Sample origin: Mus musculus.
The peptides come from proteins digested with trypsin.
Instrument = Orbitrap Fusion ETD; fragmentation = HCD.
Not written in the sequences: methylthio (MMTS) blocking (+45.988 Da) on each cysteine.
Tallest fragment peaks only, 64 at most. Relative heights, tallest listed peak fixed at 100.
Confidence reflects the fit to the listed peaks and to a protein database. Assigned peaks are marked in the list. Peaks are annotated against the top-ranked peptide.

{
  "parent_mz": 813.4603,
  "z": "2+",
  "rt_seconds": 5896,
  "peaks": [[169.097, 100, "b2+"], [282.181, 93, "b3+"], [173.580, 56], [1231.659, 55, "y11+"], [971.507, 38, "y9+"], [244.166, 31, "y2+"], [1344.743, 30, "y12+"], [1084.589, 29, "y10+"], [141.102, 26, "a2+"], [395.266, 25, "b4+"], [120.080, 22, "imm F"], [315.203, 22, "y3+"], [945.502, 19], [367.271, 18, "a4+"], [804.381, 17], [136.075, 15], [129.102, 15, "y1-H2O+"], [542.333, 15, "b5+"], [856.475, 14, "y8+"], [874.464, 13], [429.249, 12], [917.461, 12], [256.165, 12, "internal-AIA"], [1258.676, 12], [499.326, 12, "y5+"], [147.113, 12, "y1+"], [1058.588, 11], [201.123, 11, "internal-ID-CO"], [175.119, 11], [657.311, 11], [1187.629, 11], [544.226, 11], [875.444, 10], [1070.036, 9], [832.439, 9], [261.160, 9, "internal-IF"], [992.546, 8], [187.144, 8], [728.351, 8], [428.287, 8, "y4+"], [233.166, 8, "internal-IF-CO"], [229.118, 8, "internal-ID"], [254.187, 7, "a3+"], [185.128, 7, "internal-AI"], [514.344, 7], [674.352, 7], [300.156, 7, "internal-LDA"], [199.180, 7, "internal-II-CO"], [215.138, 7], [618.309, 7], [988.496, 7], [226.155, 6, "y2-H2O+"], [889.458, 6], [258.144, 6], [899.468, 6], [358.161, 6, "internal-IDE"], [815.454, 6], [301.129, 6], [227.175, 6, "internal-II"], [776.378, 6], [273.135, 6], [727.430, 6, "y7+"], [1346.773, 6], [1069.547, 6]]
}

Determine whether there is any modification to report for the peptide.
None.

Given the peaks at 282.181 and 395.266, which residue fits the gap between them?
They sit 113.085 apart, and that matches leucine or isoleucine (L/I) (residue mass 113.084).

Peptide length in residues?
Peptide length = 15 residues.

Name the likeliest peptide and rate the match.
1. PAIIFIDELDAIAPK	99%

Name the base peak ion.
The identity of the m/z 169.097 peak is b2+: the first 2 residues (PA), charge 1+.

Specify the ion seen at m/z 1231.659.
m/z 1231.659 corresponds to y11+, i.e. the last 11 residues (FIDELDAIAPK), charge 1+.

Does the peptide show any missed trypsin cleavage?
Zero.

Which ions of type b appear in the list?
b2, b3, b4 and b5.